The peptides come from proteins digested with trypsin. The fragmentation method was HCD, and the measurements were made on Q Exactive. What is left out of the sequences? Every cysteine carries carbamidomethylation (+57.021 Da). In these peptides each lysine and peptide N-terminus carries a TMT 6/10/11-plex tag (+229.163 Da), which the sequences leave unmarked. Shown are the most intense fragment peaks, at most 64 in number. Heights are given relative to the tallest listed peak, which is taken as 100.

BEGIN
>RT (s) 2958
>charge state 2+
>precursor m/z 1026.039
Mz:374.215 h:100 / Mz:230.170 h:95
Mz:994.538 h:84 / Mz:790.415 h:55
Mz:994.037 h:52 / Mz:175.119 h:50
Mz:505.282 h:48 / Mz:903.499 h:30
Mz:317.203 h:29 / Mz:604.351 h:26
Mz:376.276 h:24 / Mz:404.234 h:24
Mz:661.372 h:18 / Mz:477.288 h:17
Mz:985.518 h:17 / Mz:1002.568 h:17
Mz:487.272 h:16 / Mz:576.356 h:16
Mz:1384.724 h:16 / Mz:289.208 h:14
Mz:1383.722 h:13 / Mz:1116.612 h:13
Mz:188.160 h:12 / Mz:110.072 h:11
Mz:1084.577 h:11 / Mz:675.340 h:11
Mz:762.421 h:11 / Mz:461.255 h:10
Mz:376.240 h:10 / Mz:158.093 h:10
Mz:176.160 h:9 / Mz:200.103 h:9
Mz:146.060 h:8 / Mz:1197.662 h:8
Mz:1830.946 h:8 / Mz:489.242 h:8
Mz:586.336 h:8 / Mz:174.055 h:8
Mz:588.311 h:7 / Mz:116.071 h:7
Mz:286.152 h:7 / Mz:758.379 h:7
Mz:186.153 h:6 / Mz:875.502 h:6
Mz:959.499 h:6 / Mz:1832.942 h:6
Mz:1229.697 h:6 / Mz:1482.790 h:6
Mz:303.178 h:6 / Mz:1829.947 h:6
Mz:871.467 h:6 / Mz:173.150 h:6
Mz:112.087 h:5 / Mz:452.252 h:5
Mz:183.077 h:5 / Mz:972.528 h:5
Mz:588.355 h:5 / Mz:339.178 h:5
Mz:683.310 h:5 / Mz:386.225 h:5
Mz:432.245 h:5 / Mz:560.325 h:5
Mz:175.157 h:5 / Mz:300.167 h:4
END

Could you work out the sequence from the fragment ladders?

The precursor appears at m/z 1026.039 with charge 2+; its neutral mass is 2050.063 Da.

From a start of water plus a proton (19.018), the y ions read from the C-terminal end:
y1 175.119: +156.101 = R
y2 303.178: +128.059 = Q
y3 374.215: +71.037 = A
y4 489.242: +115.027 = D
y5 588.311: +99.069 = V
y6 675.340: +87.029 = S
Last y ion to MH+: 1375.73 = an unread stretch

The b-ion series, read from the N-terminus, with a start of 1.007 (one proton):
b1 317.203: +316.196 = S with the terminal +229.16
b2 404.234: +87.031 = S
b3 505.282: +101.048 = T
b4 604.351: +99.069 = V
b5 661.372: +57.021 = G
b6 790.415: +129.043 = E
b7 903.499: +113.084 = L/I
b8 1002.568: +99.069 = V
b9 1116.612: +114.044 = N
b10 1229.697: +113.085 = L/I

b 1229.697 plus y 675.340 differs from the neutral mass plus two protons by 147.04 = M(+15.99)

Record: peptide SSTVGEIVNLM[Oxidation]SVDAQR, matched; mass 2050.057 Da, calculated. The mass differences alone cannot distinguish L from I.

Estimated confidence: 99%
Peak annotations: 175.119 y1 +R; 303.178 y2 +Q; 374.215 y3 +A; 489.242 y4 +D; 588.311 y5 +V; 675.340 y6 +S; 317.203 b1 +S; 404.234 b2 +S; 505.282 b3 +T; 604.351 b4 +V; 661.372 b5 +G; 790.415 b6 +E; 903.499 b7 +I; 1002.568 b8 +V; 1116.612 b9 +N; 1229.697 b10 +L; 158.093 y1-NH3; 286.152 y2-NH3; 758.379 y7-CH4SO; 871.467 y8-CH4SO; 1084.577 y10-CH4SO; 1197.662 y11-CH4SO; 1383.722 y13-CH4SO; 1482.790 y14-CH4SO; 386.225 b2-H2O; 487.272 b3-H2O; 586.336 b4-H2O; 289.208 a1; 376.240 a2; 477.288 a3; 576.356 a4; 762.421 a6; 875.502 a7; 994.037 prec-CH4SO 2+; 200.103 int. AQ; 112.087 imm(R-NH3); 230.170 cleaved tag; 994.538 prec-CH4SO 2+ 13C; 1384.724 y13-CH4SO 13C